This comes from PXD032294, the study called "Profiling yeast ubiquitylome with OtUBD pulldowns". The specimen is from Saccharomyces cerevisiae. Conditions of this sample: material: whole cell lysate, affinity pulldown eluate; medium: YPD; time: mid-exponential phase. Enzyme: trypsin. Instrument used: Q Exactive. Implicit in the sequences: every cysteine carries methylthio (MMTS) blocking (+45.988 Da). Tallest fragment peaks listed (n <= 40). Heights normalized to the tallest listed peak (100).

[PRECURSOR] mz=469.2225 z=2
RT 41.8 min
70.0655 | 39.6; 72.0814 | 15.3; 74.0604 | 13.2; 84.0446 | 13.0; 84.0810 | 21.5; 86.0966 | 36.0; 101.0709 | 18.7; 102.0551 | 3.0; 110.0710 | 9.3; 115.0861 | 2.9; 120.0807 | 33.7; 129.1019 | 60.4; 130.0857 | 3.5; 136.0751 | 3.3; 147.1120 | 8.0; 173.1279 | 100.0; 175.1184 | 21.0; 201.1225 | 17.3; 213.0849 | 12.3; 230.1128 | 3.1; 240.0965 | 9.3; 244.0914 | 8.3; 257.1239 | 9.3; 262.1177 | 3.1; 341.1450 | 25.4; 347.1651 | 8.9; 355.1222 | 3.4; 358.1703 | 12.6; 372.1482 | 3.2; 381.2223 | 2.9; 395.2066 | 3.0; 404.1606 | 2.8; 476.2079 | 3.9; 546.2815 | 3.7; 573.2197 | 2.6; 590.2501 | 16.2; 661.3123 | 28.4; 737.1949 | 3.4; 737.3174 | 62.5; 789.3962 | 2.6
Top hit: TVFNEGDR
P(correct): 0.99
Modifications: none | Elemental formula: C39H60N12O15 | Theoretical neutral mass: 936.4301 Da | Matched intensity: 50% | Bonds covered: 5 of 7 | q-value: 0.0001 | Organism: Saccharomyces cerevisiae | Order not fixed by the main ion series: T1-V2, G6-D7
Interpreted peaks:
70.0655 | 39.6 <n/a>; 72.0814 | 15.3 <V immonium>; 74.0604 | 13.2 <a1>; 84.0446 | 13.0 <E-H2O immonium>; 84.0810 | 21.5 <n/a>; 86.0966 | 36.0 <n/a>; 101.0709 | 18.7 <n/a>; 102.0551 | 3.0 <E immonium>; 110.0710 | 9.3 <n/a>; 115.0861 | 2.9 <n/a>; 120.0807 | 33.7 <F immonium>; 129.1019 | 60.4 <n/a>; 130.0857 | 3.5 <n/a>; 136.0751 | 3.3 <n/a>; 147.1120 | 8.0 <n/a>; 173.1279 | 100.0 <a2>; 175.1184 | 21.0 <y1>; 201.1225 | 17.3 <b2>; 213.0849 | 12.3 <n/a>; 230.1128 | 3.1 <n/a>; 240.0965 | 9.3 <n/a>; 244.0914 | 8.3 <internal NE>; 257.1239 | 9.3 <n/a>; 262.1177 | 3.1 <internal FN>; 341.1450 | 25.4 <n/a>; 347.1651 | 8.9 <y3>; 355.1222 | 3.4 <n/a>; 358.1703 | 12.6 <n/a>; 372.1482 | 3.2 <n/a>; 381.2223 | 2.9 <n/a>; 395.2066 | 3.0 <n/a>; 404.1606 | 2.8 <n/a>; 476.2079 | 3.9 <y4>; 546.2815 | 3.7 <n/a>; 573.2197 | 2.6 <y5-NH3>; 590.2501 | 16.2 <y5>; 661.3123 | 28.4 <n/a>; 737.1949 | 3.4 <n/a>; 737.3174 | 62.5 <y6>; 789.3962 | 2.6 <n/a>